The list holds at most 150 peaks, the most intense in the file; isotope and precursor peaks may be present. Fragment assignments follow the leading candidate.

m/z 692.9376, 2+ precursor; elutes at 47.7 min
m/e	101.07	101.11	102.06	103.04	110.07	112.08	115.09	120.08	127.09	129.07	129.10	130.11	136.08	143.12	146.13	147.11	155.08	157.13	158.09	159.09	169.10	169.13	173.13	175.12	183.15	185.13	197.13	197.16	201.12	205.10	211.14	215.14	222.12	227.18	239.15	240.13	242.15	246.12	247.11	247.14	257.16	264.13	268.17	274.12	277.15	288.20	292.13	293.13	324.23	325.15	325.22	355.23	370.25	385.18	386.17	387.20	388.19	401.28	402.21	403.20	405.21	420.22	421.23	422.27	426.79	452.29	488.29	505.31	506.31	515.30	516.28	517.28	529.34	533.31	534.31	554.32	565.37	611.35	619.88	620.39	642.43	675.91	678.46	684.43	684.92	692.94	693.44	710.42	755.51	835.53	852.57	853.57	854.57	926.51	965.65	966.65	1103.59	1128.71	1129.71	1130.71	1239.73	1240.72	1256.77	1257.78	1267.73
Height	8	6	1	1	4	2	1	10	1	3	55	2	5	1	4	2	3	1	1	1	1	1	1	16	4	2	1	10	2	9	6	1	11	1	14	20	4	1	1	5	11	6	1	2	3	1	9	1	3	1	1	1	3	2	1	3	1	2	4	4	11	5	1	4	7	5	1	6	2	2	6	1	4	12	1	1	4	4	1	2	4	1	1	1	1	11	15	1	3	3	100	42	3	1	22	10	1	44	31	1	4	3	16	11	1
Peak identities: y1 +R at 175.12, y2 +L at 288.20, y3 +L at 401.28, y4 +Q at 529.34, y5 +I at 642.43, y6 +L at 755.51, y7 +P at 852.57, y7++ at 426.79, y8 +L at 965.65, y9 +Y at 1128.71, y10 +Q at 1256.77, b2 +KQ at 257.16, b3 +Y at 420.22, b4 +L at 533.31, y1-NH3 at 158.09, y7-NH3 at 835.53, y10-NH3 at 1239.73, b2-H2O at 239.15, b2-NH3 at 240.13, b3-H2O at 402.21, b3-NH3 at 403.20, b4-H2O at 515.30, b4-NH3 at 516.28, a1 at 101.11, a4 at 505.31, precursor-NH3++ at 684.43, precursor++ at 692.94, LP-CO internal at 183.15, LP internal at 211.14, LI internal at 227.18, IQ internal at 242.15, QY-CO internal at 264.13, YL internal at 277.15, QY internal at 292.13, LPL internal at 324.23, LIQ internal at 355.23, QYL internal at 405.21, PLIQ internal at 452.29, PLIQL internal at 565.37, immonium Q at 101.07, immonium Y at 136.08, QY internal M+1 at 293.13, b3 M+1 at 421.23, a4 M+1 at 506.31, b4-NH3 M+1 at 517.28, b4 M+1 at 534.31, precursor++ M+1 at 693.44, y7 M+1 at 853.57, y7 M+2 at 854.57, y8 M+1 at 966.65, y9 M+1 at 1129.71, y9 M+2 at 1130.71, y10-NH3 M+1 at 1240.72, y10 M+1 at 1257.78
Interpretation: KQYLPLIQLLR
Chance of being right: 0.99
Alternatives: none found
Molecular formula: C66H113N17O15
Monoisotopic mass: 1383.8602 Da
Bonds covered: 10 of 10
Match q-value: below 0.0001
Order not shown by the fragments: none

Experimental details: The material is from Salmonella enterica subsp. enterica serovar Cerro. The sample: strain: Cerro 87; material: cell lysate pull-down; medium: LB; treatment: PT-modified DNA probe B12 pull-down. Digestion of the proteins employed trypsin. The spectra were recorded on Q Exactive.